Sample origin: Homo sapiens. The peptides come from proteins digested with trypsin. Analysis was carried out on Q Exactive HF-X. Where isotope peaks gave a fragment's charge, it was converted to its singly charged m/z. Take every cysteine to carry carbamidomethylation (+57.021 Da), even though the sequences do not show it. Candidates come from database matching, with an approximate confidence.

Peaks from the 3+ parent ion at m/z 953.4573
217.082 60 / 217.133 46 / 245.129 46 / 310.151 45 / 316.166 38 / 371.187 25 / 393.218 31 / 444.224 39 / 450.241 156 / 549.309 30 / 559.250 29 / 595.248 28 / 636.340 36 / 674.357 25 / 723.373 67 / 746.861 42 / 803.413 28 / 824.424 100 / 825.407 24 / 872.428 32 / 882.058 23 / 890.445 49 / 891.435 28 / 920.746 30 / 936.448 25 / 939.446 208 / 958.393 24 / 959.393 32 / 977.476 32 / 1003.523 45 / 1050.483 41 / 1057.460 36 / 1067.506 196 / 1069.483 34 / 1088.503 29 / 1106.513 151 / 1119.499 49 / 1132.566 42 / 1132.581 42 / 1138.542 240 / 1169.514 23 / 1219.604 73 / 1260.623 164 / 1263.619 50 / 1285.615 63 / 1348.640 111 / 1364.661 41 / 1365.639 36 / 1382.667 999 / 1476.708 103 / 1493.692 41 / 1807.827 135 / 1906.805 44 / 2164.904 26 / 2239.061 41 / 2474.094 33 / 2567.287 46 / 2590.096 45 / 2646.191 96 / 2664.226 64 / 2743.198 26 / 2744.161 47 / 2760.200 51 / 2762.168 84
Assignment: SEPVK[Label:2H(4)]EESSELEQPFAQDTSSVGPDR[Label:13C(6)]
Match confidence: very high
Next best: none found
Formula: C113[13C]6H182[2H]4N32O49 | Precursor mass error: +0.1 ppm | Matched intensity: 68% | Backbone bonds with an ion: 19 of 25 | Observed mass: 2857.350 Da
Explained peaks:
217.082: b2
217.133: internal-PF-CO
245.129: internal-PF
316.166: internal-PFA
393.218: y3
444.224: internal-QPFA
450.241: y4
549.309: y5
559.250: internal-PFAQD
636.340: y6
674.357: b6
723.373: y7
746.861: y14-H2O^2
803.413: b7
824.424: y8
872.428: b8-H2O
890.445: b8
939.446: y9
977.476: b9
1050.483: y10-NH3
1067.506: y10
1088.503: b10-H2O
1106.513: b10
1138.542: y11
1219.604: b11
1285.615: y12
1348.640: b12
1364.661: y13-H2O
1365.639: y13-NH3
1382.667: y13
1476.708: b13
1493.692: y14-NH3